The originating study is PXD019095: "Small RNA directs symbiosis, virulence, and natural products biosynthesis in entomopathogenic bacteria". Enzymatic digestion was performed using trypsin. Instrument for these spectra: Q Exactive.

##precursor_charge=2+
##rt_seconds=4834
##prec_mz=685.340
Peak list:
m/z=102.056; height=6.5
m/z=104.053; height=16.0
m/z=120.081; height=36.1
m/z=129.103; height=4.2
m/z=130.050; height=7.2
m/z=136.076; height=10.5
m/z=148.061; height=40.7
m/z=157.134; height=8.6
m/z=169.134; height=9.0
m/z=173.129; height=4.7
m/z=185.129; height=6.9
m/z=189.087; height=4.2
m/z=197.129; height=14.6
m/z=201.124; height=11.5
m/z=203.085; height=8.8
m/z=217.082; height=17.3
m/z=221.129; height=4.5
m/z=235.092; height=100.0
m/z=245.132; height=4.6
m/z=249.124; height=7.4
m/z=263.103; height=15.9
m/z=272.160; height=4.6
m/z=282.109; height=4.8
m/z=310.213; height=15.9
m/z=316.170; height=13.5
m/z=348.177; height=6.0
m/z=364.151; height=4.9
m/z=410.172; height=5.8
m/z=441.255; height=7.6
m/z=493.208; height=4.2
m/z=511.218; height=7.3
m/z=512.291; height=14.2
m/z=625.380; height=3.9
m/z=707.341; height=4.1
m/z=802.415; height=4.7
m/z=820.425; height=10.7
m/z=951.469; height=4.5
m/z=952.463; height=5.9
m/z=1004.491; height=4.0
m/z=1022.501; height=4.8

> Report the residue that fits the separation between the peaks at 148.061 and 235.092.
Gap: 87.031 | Match: serine (S) | Residue mass: 87.032

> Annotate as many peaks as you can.
- 148.061: y1 +E
- 235.092: y2 +S
- 348.177: y3 +I
- 263.103: b2 +FD
- 410.172: b3 +F
- 511.218: b4 +T
- 707.341: b6 +PV
- 820.425: b7 +L
- 951.469: b8 +M
- 1022.501: b9 +A
- 130.050: y1-H2O
- 217.082: y2-H2O
- 493.208: b4-H2O
- 802.415: b7-H2O
- 1004.491: b9-H2O
- 157.134: int. AI-CO
- 169.134: int. PV-CO
- 173.129: int. IS-CO
- 185.129: int. AI
- 197.129: int. PV
- 201.124: int. IS
- 203.085: int. MA
- 221.129: int. FT-CO
- 245.132: int. LM
- 249.124: int. FT
- 272.160: int. AIS
- 310.213: int. PVL
- 316.170: int. LMA
- 364.151: int. DFT
- 441.255: int. PVLM
- 512.291: int. PVLMA
- 625.380: int. PVLMAI
- 102.056: imm. E
- 104.053: imm. M
- 120.081: imm. F

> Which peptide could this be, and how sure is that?
FDFTPVLMAISE, probability 0.99

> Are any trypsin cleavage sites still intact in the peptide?
Missed sites: 0.

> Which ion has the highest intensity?
At m/z 235.092: y2, corresponding to the last 2 residues (SE), charge 1+.

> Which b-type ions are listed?
b2, b3, b4, b6, b7, b8 and b9.

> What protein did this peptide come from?
DUF7424 domain-containing protein (GPY51_20355, A0A6L9JWJ7), residues 206 to 217.